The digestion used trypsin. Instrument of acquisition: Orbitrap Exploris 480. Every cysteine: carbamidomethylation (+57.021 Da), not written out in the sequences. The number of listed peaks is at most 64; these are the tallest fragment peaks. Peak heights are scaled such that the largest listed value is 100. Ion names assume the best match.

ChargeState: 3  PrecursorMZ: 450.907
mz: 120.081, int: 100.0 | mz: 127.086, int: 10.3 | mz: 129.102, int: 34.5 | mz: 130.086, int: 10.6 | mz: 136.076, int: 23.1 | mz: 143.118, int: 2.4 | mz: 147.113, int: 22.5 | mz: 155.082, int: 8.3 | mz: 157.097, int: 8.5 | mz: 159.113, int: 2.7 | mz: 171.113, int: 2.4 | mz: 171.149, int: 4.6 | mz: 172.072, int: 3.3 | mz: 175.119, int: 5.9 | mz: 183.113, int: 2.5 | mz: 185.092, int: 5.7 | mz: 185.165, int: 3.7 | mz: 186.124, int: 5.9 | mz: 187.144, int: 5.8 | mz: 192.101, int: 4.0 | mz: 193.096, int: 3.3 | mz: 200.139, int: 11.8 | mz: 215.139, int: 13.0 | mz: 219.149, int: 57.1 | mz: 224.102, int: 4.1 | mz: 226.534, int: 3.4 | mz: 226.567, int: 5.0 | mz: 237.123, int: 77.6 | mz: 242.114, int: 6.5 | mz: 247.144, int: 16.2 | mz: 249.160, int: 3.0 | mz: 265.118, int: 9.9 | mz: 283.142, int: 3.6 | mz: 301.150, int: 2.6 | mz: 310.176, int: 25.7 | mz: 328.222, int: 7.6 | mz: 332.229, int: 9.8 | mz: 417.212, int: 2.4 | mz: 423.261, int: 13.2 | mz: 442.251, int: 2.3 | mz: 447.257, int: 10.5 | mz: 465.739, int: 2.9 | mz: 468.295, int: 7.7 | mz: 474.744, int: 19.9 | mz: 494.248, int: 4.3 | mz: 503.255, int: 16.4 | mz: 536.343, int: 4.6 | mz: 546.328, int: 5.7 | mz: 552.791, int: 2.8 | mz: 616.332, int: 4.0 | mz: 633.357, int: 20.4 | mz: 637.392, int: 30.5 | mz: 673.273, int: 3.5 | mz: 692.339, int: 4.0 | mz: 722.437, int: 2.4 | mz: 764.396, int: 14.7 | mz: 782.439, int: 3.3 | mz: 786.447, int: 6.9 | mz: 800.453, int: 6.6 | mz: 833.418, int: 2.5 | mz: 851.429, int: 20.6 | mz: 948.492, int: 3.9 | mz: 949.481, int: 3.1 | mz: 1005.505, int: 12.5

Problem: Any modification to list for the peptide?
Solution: No.

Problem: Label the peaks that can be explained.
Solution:
| m/z | ion |
|---|---|
| 120.081 | immonium F |
| 127.086 | internal GP-CO |
| 129.102 | y(1)-H2O |
| 130.086 | y(1)-NH3 |
| 147.113 | y(1) |
| 155.082 | internal GP |
| 157.097 | internal VG |
| 185.092 | internal PS |
| 186.124 | internal GK |
| 219.149 | a(2) |
| 224.102 | internal GPS-H2O |
| 242.114 | internal GPS |
| 247.144 | b(2) |
| 301.150 | internal DGK |
| 332.229 | y(3) |
| 417.212 | y(8)-H2O++ |
| 447.257 | y(4) |
| 465.739 | y(9)-H2O++ |
| 474.744 | y(9)++ |
| 494.248 | y(10)-H2O++ |
| 503.255 | y(10)++ |
| 546.328 | y(5) |
| 552.791 | y(11)++ |
| 616.332 | y(6)-NH3 |
| 633.357 | y(6) |
| 764.396 | y(7) |
| 833.418 | y(8)-H2O |
| 851.429 | y(8) |
| 1005.505 | y(10) |

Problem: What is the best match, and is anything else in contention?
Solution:
- FVVGPSMSVDGKK 99%
Likely also present: TYTIIYK, charge 2, m/z 451.25; its peaks: b(2) 265.118, y(2) 310.176, y(3) 423.261, y(4) 536.343, y(5) 637.392, y(6) 800.453